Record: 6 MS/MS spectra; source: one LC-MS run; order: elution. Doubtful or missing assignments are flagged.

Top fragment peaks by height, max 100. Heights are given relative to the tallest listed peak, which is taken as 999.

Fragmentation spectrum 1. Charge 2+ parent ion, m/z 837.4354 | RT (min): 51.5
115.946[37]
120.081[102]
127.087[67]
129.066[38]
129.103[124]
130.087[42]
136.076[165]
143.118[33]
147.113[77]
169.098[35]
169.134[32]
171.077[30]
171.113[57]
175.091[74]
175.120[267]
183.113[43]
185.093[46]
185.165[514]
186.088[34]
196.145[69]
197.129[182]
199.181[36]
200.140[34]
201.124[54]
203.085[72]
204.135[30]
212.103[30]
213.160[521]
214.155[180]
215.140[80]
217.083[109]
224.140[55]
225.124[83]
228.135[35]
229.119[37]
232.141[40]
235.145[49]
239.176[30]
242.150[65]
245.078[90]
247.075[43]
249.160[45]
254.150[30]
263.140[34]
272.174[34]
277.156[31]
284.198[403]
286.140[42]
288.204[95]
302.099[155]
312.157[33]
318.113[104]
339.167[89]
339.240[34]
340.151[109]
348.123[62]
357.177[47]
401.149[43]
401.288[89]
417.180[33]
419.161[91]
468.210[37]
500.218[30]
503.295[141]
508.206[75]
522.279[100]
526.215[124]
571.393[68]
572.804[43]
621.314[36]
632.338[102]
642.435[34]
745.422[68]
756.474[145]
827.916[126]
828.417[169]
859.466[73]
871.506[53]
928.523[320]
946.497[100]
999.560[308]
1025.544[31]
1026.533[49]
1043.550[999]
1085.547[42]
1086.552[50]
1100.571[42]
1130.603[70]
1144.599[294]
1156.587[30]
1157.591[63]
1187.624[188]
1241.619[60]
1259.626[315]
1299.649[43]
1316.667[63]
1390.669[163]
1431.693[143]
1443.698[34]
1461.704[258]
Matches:
#1 QLDEGMAGDNAGILLR isolated at M+1	90%
Marked peaks:
  175.120 y1
  288.204 y2
  401.288 y3
  571.393 y5
  642.435 y6
  756.474 y7
  871.506 y8
  928.523 y9
  999.560 y10
  1130.603 y11
  1187.624 y12
  1316.667 y13
  1431.693 y14
  242.150 b2
  357.177 b3
  1299.649 y13-NH3
  224.140 b2-H2O
  225.124 b2-NH3
  339.167 b3-H2O
  340.151 b3-NH3
  468.210 b4-H2O
  526.215 b5-NH3
  214.155 a2
  827.916 prec-H2O++
  284.198 internal GIL
  302.099 internal DEG
  318.113 internal EGM
  828.417 prec-H2O++ M+1

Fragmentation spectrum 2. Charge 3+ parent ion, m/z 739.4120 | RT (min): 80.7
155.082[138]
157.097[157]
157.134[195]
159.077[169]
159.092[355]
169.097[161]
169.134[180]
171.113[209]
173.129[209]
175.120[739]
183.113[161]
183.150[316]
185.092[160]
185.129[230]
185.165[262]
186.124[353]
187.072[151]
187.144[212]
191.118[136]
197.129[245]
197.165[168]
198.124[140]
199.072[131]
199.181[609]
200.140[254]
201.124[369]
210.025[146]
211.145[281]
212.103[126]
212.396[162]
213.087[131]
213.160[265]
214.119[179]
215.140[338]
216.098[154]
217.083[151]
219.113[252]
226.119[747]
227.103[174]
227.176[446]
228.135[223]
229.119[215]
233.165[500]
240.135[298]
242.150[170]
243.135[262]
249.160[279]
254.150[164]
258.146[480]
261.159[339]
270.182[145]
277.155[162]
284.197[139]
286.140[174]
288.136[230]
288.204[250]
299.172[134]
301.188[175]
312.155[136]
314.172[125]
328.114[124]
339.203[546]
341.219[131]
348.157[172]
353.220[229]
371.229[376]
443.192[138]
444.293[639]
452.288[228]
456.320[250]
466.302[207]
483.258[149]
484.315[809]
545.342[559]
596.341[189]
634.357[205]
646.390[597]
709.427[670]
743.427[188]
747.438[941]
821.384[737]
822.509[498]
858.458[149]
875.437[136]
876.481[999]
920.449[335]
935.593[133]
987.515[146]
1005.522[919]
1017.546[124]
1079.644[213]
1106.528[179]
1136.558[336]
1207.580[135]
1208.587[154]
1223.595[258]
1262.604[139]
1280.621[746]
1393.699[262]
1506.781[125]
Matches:
#1 KELIPQILGSMEETTTGVIR isolated at M+1	99%
Marked peaks:
  175.120 y1
  288.204 y2
  444.293 y4
  545.342 y5
  646.390 y6
  747.438 y7
  876.481 y8
  1005.522 y9
  1136.558 y10
  1223.595 y11
  1280.621 y12
  1393.699 y13
  1506.781 y14
  258.146 b2
  371.229 b3
  484.315 b4
  709.427 b6
  822.509 b7
  935.593 b8
  1079.644 b10
  987.515 y9-H2O
  1262.604 y12-H2O
  240.135 b2-H2O
  353.220 b3-H2O
  466.302 b4-H2O
  456.320 a4
  157.097 internal GV
  159.077 internal TG
  171.113 internal LG
  183.150 internal IP-CO
  185.165 internal VI-CO
  198.124 internal PQ-CO
  199.181 internal LI-CO
  211.145 internal IP
  213.160 internal VI
  215.140 internal EL-CO
  226.119 internal PQ
  227.176 internal LI
  242.150 internal QI
  243.135 internal EL
  270.182 internal GVI
  284.197 internal ILG
  339.203 internal IPQ
  452.288 internal LIPQ
  596.341 internal PQILGS

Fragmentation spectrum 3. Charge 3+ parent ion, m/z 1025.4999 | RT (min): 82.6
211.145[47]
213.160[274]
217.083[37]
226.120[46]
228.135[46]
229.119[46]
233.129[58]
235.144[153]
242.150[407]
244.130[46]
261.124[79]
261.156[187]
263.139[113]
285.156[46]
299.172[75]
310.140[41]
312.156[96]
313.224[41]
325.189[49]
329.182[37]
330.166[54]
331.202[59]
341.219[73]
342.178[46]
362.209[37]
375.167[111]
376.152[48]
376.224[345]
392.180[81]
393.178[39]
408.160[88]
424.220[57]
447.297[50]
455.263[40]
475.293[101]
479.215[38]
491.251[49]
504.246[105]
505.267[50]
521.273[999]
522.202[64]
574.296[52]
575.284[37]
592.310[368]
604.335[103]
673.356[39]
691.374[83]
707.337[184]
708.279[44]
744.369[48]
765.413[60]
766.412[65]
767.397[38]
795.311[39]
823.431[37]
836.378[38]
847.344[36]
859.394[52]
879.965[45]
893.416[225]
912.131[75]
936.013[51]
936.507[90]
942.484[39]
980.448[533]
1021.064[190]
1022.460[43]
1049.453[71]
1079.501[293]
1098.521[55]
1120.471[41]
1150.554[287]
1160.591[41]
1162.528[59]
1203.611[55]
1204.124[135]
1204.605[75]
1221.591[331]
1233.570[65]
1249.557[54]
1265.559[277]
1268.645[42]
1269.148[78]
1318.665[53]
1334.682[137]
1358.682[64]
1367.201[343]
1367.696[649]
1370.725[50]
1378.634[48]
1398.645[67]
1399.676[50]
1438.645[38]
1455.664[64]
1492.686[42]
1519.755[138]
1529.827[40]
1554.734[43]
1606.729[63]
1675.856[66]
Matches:
#1 LVFVESPYM[Oxidation]NWGVGQLASVSWDAPYNK isolated at M+1	45%
#2 LVFVESPYM[Oxidation]N[Deamidated]WGVGQLASVSWDAPYNK	30%
#3 LVFVESPYM[Oxidation]NWGVGQ[Deamidated]LASVSWDAPYNK	10%
The extra dalton could be deamidation or an isotope peak.
Marked peaks for the first candidate:
  261.156 y2
  424.220 y3
  521.273 y4
  592.310 y5
  707.337 y6
  893.416 y7
  980.448 y8
  213.160 b2
  244.130 y2-NH3
  504.246 y4-NH3
  575.284 y5-NH3
  285.156 internal VGQ
  299.172 internal GQL
  342.178 internal GVGQ
  375.167 internal PYN
  408.160 internal PYM[Oxidation]
  522.202 internal PYM[Oxidation]N
  708.279 internal PYM[Oxidation]NW

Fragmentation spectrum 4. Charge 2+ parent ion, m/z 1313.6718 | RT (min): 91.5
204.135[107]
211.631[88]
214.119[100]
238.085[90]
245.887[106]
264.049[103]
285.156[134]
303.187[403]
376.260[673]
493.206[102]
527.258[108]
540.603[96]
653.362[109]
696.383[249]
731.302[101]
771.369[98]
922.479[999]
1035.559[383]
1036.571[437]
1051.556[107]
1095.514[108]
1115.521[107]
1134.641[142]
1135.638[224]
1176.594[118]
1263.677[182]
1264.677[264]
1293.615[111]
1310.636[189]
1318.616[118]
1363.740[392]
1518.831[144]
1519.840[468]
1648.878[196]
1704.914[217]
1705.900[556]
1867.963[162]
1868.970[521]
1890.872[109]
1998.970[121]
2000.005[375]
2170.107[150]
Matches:
#1 VNQNGLMYGEGVVEVLPEGFGFLR isolated at M+2	80%
#2 VNQN[Deamidated]GLMYGEGVVEVLPEGFGFLR isolated at M+1	5%
The extra dalton could be deamidation or an isotope peak.
Marked peaks for the first candidate:
  696.383 y6
  922.479 y8
  1035.559 y9
  1134.641 y10
  1263.677 y11
  1518.831 y14
  1704.914 y16
  1867.963 y17
  214.119 b2
  285.156 internal NGL
  1036.571 y9 M+1
  1135.638 y10 M+1
  1264.677 y11 M+1
  1519.840 y14 M+1
  1868.970 y17 M+1

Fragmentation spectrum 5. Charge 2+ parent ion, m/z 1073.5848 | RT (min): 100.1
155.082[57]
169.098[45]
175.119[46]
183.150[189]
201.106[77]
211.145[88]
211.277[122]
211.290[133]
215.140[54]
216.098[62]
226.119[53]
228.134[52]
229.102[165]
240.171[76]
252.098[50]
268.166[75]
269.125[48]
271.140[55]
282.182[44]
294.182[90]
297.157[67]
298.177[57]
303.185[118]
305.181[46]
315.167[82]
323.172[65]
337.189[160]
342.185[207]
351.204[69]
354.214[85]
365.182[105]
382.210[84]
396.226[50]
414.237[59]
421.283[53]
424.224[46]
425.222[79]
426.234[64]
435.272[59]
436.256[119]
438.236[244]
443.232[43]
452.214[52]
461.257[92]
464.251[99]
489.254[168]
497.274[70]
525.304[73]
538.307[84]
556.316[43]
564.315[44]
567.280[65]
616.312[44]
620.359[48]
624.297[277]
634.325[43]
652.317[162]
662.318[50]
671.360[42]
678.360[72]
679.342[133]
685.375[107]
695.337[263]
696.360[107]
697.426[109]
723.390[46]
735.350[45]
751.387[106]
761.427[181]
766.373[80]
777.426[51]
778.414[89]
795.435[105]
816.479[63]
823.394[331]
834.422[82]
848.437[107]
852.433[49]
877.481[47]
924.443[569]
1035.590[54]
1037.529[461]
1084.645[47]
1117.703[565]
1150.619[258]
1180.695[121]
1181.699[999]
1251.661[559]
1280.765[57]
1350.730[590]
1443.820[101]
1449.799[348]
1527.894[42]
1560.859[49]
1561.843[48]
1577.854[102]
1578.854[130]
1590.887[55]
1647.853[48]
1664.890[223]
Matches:
#1 VNGPISQVVTLITGAAGESGFK isolated at M+1	99%
Marked peaks:
  294.182 y2
  351.204 y3
  438.236 y4
  567.280 y5
  624.297 y6
  695.337 y7
  766.373 y8
  823.394 y9
  924.443 y10
  1037.529 y11
  1150.619 y12
  1251.661 y13
  1350.730 y14
  1449.799 y15
  1577.854 y16
  1664.890 y17
  271.140 b3
  795.435 b8
  1647.853 y17-NH3
  464.251 b5-NH3
  678.360 b7-H2O
  679.342 b7-NH3
  777.426 b8-H2O
  778.414 b8-NH3
  877.481 b9-NH3
  155.082 internal GP
  183.150 internal PI-CO
  211.145 internal PI
  215.140 internal TL
  216.098 internal SQ
  228.134 internal QV
  268.166 internal GPI
  269.125 internal NGP
  297.157 internal SQV-H2O
  298.177 internal PIS
  315.167 internal SQV
  382.210 internal NGPI
  414.237 internal SQVV
  426.234 internal PISQ
  525.304 internal PISQV
  1578.854 y16 M+1

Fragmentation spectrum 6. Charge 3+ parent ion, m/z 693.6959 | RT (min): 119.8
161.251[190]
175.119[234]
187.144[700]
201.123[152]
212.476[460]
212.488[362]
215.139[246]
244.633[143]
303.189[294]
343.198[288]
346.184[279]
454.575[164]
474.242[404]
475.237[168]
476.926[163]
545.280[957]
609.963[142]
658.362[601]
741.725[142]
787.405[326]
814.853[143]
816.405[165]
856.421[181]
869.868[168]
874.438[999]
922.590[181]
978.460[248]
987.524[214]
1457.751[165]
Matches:
#1 TIQMFLDEIISELAQGNR isolated at M+1	99%
Marked peaks:
  175.119 y1
  346.184 y3
  545.280 y5
  658.362 y6
  787.405 y7
  874.438 y8
  987.524 y9
  1457.751 y13
  215.139 b2
  343.198 b3
  474.242 b4
  978.460 b8
  856.421 y8-H2O
  187.144 a2
  201.123 internal IS

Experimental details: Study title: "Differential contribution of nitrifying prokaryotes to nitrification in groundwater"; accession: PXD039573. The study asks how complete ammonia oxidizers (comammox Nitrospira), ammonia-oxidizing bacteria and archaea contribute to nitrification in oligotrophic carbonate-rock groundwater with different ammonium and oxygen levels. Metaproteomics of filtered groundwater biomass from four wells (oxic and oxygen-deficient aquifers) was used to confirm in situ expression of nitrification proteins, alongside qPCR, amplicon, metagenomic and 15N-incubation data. Groundwater filtered on 0.2 µm filters; phenol-chloroform protein extraction, SDS-PAGE, in-gel trypsin digestion; nanoLC-MS/MS on Q Exactive HF with TriVersa NanoMate chip coupling; search against metagenome-assembled genome proteins. Conditions of this sample: material: groundwater filter biomass (0.2 µm); setting: karstic carbonate rock aquifer groundwater; extract: phenol-chloroform protein extract, in-gel tryptic digest. Digestion protease: trypsin. The instrument in this experiment was Q Exactive HF; ions were fragmented by HCD.